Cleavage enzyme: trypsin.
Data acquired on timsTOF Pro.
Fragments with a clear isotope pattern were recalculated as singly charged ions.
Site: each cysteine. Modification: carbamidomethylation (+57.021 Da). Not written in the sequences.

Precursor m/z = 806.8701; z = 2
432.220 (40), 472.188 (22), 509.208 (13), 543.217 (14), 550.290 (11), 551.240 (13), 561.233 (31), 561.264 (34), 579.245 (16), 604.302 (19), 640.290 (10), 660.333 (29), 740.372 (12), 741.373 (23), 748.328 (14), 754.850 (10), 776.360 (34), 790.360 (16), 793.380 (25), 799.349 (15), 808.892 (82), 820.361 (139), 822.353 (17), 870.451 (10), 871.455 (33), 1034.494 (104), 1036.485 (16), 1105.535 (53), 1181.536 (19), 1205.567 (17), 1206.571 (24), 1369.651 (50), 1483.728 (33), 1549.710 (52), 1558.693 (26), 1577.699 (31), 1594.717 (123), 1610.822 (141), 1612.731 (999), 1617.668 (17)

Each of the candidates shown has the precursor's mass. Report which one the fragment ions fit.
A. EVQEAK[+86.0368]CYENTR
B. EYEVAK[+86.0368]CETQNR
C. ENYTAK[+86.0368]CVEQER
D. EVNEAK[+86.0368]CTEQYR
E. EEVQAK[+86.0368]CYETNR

The answer is C. b and y ion matches: 0 for A, 0 for B, 11 for C, 0 for D and 0 for E.

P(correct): 90%
Matched peaks: 432.22 -> y3 | 550.29 -> internal-YTAK[+86.0368] | 561.23 -> b5-H2O | 561.26 -> y4 | 579.25 -> b5 | 660.33 -> y5 | 776.36 -> b6-NH3 | 793.38 -> b6 | 820.36 -> y6 | 1034.49 -> y7 | 1105.54 -> y8 | 1181.54 -> b9 | 1206.57 -> y9 | 1369.65 -> y10 | 1612.73 -> p